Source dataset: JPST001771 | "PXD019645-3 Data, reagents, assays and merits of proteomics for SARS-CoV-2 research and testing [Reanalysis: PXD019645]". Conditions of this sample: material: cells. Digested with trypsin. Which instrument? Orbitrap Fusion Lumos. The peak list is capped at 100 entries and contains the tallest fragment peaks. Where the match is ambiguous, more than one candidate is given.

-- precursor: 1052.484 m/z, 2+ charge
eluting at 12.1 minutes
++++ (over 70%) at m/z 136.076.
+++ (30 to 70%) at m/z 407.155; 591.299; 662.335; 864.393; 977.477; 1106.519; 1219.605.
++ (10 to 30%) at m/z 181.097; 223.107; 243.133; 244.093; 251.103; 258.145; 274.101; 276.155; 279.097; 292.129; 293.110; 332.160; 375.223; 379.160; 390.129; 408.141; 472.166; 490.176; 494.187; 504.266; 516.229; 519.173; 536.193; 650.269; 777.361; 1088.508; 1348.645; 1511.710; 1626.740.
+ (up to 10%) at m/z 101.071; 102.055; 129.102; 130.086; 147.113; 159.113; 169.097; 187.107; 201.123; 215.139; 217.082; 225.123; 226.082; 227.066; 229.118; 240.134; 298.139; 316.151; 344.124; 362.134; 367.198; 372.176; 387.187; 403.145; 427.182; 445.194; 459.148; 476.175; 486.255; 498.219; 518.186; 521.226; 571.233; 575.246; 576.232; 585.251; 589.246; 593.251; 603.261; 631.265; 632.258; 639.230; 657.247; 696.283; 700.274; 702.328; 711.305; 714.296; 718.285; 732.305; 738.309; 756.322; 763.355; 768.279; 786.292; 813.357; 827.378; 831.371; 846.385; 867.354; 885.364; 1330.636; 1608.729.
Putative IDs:
#1 VSYQDYEIEISDASEVEK (0.99)
Elemental formula: C91H138N20O37
Theoretical neutral mass: 2102.9532 Da
Share of listed intensity explained: 76%
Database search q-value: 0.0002
Order taken from the database: V1-S2, Y3-Q4
What each peak is: immonium Q (101.071) | immonium E (102.055) | y1-H2O (129.102) | y1-NH3 (130.086) | immonium Y (136.076) | y1 (147.113) | a2 (159.113) | b2-H2O (169.097) | b2 (187.107) | int. IS (201.123) | int. EI-CO (215.139) | int. SE (217.082) | int. SY-CO (223.107) | int. EI-H2O (225.123) | int. EV (229.118) | int. EI (243.133) | int. QD (244.093) | int. SY (251.103) | y2-H2O (258.145) | int. SDA (274.101) | y2 (276.155) | int. DY (279.097) | int. YQ (292.129) | int. ISD-H2O (298.139) | int. ISD (316.151) | b3-H2O (332.160) | int. EIE (372.176) | y3 (375.223) | int. SYQ (379.160) | int. ISDA (387.187) | int. DYE-H2O (390.129) | int. DASE (403.145) | int. YQD (407.155) | int. DYE (408.141) | int. EISD (445.194) | y4-H2O (486.255) | int. SYQD (494.187) | y4 (504.266) | int. DYEI (521.226) | b5-H2O (575.246) | b5-NH3 (576.232) | y5 (591.299) | b5 (593.251) | y6 (662.335) | b6-H2O (738.309) | b6 (756.322) | y7 (777.361) | y8-H2O (846.385) | y8 (864.393) | b7-H2O (867.354) | b7 (885.364) | y9 (977.477) | y10-H2O (1088.508) | y10 (1106.519) | y11 (1219.605) | y12-H2O (1330.636) | y12 (1348.645) | y13 (1511.710) | y14-H2O (1608.729) | y14 (1626.740)